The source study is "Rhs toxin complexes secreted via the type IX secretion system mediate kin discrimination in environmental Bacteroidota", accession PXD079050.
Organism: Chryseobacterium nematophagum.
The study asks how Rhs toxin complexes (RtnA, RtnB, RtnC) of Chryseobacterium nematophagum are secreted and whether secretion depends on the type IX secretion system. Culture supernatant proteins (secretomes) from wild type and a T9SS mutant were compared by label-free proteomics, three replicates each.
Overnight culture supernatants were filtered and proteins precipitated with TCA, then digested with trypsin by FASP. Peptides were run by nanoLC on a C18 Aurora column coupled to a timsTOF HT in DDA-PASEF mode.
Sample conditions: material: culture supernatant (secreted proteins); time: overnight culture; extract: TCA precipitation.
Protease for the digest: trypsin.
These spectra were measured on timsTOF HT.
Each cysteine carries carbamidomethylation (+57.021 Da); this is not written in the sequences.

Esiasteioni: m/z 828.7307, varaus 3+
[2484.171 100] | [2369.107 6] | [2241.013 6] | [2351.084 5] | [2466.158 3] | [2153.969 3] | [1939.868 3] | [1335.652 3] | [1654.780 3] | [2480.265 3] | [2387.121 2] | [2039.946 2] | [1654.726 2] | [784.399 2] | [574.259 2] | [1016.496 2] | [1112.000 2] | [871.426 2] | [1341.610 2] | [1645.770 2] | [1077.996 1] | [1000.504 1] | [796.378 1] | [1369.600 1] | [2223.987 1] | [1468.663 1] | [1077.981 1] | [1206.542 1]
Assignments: 1016.496 y9; 1335.652 y12; 574.259 b5; 784.399 b7; 871.426 b8; 1206.542 b11; 1369.600 b12; 1468.663 b13; 2039.946 b18; 2153.969 b19; 2241.013 b20; 2369.107 b21; 2223.987 b20-NH3; 1112.000 b20-H2O 2+; 2351.084 b21-H2O; 1341.610 a12; 2484.171 precursor
Proposed peptide: SSDRQPISYDGYVDKNDVNSKP
Confidence: firm, 99%
Mods: none; Calculated mass: 2483.1565 Da; Mass error: +5.6 ppm; Intensity explained: 86%; Order not shown by the fragments: S1-Q5, P6-I7, Y9-D10, D14-V18